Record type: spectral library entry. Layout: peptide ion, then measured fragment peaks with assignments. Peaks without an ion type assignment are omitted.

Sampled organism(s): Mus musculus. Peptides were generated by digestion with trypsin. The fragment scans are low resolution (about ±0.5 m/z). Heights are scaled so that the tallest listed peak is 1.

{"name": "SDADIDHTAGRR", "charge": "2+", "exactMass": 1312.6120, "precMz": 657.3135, "mzs": [110.10,157.09,175.12,203.06,340.47,349.34,389.22,454.49,459.34,463.36,543.39,556.53,560.35,648.64,680.38,697.48,795.45], "intensities": [0.18,0.07,0.27,0.16,0.27,1.00,0.22,0.15,0.10,0.54,0.11,0.46,0.08,0.29,0.07,0.06,0.10], "annotation": ["imm(H)","y1-H2O","y1 or a2","b2","y6-H2O²⁺","y6²⁺","b4","y8-H2O²⁺","y4","y8²⁺","y5-NH3","y10²⁺","y5","p-H2O²⁺","y6-NH3","y6","y7-NH3"]}
Estimated confidence: high

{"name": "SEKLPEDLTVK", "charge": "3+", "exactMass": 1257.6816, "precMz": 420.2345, "mzs": [129.09,147.06,173.12,189.09,199.15,217.08,229.15,246.17,327.15,345.20,347.21,401.19,440.28,458.28,459.23,460.29,555.34,575.32,576.30,684.49,686.40,704.37,801.39,802.45], "intensities": [1.00,0.33,0.13,0.22,0.06,0.06,0.09,0.13,0.06,0.08,0.20,0.07,0.21,0.33,0.09,0.11,0.06,0.14,0.06,0.06,0.10,0.07,0.20,0.07], "annotation": ["y1-H2O","y1","b3²⁺","a2","b2-H2O","b2","y2-NH3","y2","b3-H2O","b3","y3","y7²⁺","b4-H2O","b4","b4 M+1","y4","b5","y5","y5 M+1","b6","y6-H2O","y6","y7","y7 M+1"]}
Estimated confidence: high

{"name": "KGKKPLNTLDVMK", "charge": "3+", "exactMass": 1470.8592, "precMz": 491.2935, "mzs": [129.08,147.09,169.11,186.12,278.16,377.21,548.49,605.38,672.57], "intensities": [1.00,0.40,0.17,0.18,0.17,0.28,0.30,0.12,0.14], "annotation": ["y1-H2O","y1","b2-NH3","b2","y2","y3","b10²⁺","y5","y12²⁺"]}
Estimated confidence: high

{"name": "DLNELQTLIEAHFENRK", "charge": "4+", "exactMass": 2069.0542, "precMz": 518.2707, "mzs": [110.11,201.14,229.10,343.15,415.81,417.16,451.42,455.16,472.24,473.27,506.80,515.97,546.28,572.56,585.43,629.06,679.39,693.40,694.30,743.75,800.19,830.49,831.51,901.51,1030.52,1031.64,1143.58], "intensities": [0.15,0.99,0.14,0.14,0.30,0.16,0.44,0.07,0.25,0.10,0.25,0.41,0.17,1.00,0.12,0.30,0.26,0.37,0.14,0.10,0.09,0.26,0.11,0.19,0.20,0.09,0.11], "annotation": ["imm(H)","a2","b2","b3","y6²⁺","y3","y7²⁺","b4-NH3","b4","b4 M+1","y8-H2O²⁺","y8²⁺","y4","y9²⁺","b10²⁺ or b5","y10²⁺","y11²⁺","y5","y5 M+1","y12²⁺","y13²⁺","y6","y6 M+1","y7","y8","y8 M+1","y9"]}
Estimated confidence: high

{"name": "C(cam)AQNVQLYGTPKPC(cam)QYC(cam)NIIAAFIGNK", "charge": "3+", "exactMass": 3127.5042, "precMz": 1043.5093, "mzs": [120.08,129.18,147.11,204.17,232.08,261.08,318.26,342.14,360.10,417.35,431.31,446.21,474.19,573.34,578.28,579.27,649.43,720.58,796.47,833.65,997.76], "intensities": [0.40,1.00,0.27,0.91,0.53,0.31,0.85,0.39,0.66,0.33,0.44,0.27,0.41,0.40,0.68,0.30,0.70,0.83,0.44,0.68,0.64], "annotation": ["imm(F)","y1-H2O","y1","a2","b2","y2","y3","b3-H2O","b3","y8²⁺","y4","a4","b4","b5","y5","y5 M+1","y6","y7 or b13-H2O²⁺","b7-H2O","y8","y17²⁺"]}
Estimated confidence: high